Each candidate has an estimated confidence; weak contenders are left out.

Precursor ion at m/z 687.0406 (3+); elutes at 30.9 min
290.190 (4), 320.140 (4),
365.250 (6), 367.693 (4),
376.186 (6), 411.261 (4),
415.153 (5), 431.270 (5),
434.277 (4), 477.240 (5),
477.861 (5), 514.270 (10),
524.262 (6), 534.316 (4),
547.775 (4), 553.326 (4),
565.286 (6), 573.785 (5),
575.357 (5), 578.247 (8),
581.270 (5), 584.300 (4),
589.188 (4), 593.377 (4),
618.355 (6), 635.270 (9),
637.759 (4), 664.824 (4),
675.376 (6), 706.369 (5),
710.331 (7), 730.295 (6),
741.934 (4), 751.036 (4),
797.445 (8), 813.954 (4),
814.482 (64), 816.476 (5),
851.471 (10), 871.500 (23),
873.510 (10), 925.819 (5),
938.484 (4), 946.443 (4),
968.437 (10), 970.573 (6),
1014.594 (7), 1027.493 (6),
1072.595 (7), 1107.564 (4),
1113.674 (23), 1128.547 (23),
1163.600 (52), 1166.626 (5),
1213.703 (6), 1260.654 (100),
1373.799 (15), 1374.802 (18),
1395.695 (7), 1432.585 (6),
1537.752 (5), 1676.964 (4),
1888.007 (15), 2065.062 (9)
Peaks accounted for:
mz,ion
618.355,y5
814.482,y7 +PV
1014.594,y9 +TV
1113.674,y10 +V
813.954,y15++
635.270,b5
946.443,b8 +PIT
797.445,y7-NH3
1027.493,b9-H2O
1128.547,b10-H2O
290.190,a2
411.261,int PITV
Best hit: [+57.0215]-LFDSDPITVTVPVEVSRK
Conf.: 30%
Not ruled out: something unlisted (70%)
Neutral mass: 2058.100 Da

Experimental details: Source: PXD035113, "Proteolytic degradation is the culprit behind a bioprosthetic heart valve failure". Derived from Homo sapiens. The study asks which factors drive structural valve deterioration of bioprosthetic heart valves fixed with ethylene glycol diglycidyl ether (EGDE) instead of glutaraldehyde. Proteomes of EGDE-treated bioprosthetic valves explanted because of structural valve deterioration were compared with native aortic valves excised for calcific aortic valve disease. Enzyme: trypsin. These spectra were measured on maXis.